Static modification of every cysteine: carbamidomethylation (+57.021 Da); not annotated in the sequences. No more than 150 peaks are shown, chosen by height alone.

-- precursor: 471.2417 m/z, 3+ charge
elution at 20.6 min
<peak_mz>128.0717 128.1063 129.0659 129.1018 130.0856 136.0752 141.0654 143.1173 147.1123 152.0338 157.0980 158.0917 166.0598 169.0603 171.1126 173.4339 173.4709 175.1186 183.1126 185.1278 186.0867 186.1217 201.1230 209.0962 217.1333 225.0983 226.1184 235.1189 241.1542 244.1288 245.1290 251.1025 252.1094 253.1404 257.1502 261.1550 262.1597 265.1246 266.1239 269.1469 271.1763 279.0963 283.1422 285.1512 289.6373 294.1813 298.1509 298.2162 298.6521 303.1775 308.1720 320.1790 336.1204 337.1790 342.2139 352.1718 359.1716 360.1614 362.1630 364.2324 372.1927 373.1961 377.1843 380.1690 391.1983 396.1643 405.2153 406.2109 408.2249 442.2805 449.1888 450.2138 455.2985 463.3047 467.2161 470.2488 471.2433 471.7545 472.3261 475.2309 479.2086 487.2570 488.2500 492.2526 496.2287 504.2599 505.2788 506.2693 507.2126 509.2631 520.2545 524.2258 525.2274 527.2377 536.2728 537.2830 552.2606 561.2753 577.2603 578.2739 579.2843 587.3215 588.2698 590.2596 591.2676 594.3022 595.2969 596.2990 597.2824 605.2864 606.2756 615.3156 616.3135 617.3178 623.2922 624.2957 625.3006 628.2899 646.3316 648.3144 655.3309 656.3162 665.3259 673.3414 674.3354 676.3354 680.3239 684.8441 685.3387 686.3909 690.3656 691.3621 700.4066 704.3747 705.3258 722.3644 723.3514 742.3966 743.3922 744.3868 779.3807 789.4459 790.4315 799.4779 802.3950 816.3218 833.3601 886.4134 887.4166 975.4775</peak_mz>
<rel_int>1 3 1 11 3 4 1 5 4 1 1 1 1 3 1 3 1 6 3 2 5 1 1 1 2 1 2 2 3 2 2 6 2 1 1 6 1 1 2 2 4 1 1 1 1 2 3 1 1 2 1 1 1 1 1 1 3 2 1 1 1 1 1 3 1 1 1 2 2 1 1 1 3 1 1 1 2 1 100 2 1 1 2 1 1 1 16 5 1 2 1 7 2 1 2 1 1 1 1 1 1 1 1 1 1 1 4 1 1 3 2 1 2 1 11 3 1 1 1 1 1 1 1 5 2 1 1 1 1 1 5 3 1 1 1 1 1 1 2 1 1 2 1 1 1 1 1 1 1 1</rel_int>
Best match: AGHNSGVVGQPFNK (secure, 99%)
Modifications: none | Formula: C61H94N20O19 | Backbone bonds with an ion: 11 of 13 | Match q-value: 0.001 | Measured neutral mass: 1410.703 Da
Fragment matches: y4 = 505.2788 | b7 = 623.2922 | y1-H2O = 129.1018 | b6 = 524.2258 | y2 = 261.1550 | y6 = 690.3656 | y6-NH3 = 673.3414 | y1 = 147.1123 | a7 = 595.2969 | b7 isotope = 624.2957 | internal PFN = 359.1716 | y1-NH3 = 130.0856 | b4 = 380.1690 | b7-H2O = 605.2864 | y3 = 408.2249 | precursor+++ = 471.2433 | b7-NH3 = 606.2756 | y2-NH3 = 244.1288 | y4-NH3 = 488.2500 | y5-NH3 = 616.3135 | b3 = 266.1239 | b6 isotope = 525.2274 | b2 = 129.0659 | a7 isotope = 596.2990 | b8 = 722.3644 | b8-NH3 = 705.3258 | y4++ = 253.1404 | y2 isotope = 262.1597 | y3-NH3 = 391.1983 | a6 = 496.2287 | b5-H2O++ = 225.0983 | b9 = 779.3807 | b5-H2O = 449.1888 | internal GHNS = 396.1643 | y5-NH3 isotope = 617.3178 | b4-H2O = 362.1630 | a4 = 352.1718 | b7 2nd isotope = 625.3006 | internal GQP = 283.1422

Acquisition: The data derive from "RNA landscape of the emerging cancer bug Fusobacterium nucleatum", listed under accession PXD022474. Biological source: Fusobacterium nucleatum subsp. nucleatum ATCC 23726. Conditions of this sample: strain: ATCC 23726. Protease: trypsin. Acquisition: HCD on Orbitrap Fusion.